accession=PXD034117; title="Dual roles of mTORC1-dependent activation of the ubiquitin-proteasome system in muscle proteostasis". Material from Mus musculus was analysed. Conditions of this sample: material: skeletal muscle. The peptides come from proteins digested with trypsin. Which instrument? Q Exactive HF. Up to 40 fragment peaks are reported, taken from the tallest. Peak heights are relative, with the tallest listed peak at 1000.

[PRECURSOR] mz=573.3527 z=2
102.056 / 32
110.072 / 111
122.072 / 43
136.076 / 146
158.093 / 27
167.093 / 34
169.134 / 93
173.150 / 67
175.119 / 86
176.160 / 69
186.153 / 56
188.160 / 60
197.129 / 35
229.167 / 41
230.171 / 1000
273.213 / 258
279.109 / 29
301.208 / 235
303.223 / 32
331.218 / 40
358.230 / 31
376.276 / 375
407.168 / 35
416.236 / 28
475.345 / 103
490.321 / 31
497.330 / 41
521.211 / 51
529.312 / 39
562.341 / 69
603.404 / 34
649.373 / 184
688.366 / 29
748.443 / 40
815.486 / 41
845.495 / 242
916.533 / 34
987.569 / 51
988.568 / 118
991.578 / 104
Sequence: [TMT6plex]-APVSGEK[TMT6plex]
Conf.: 0.99
Molecular formula: C45[13C]8H90N10[15N]2O15
Monoisotopic mass: 1144.6858 Da
Error: +4.4 ppm
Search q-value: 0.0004
From protein: Cardiomyopathy-associated protein 5 (Cmya5, Q70KF4)
Position in protein: 1889-1895
Organism: Mus musculus
Measured neutral mass: 1144.691 Da
Residues the ladder does not order: G5-E6
Labelled peaks: {"Imm-E": 102.056, "intact tag": 230.171, "a1": 273.213, "b1": 301.208, "y1": 376.276, "b3": 497.330, "y3": 562.341, "y4": 649.373, "y5": 748.443, "y6": 845.495}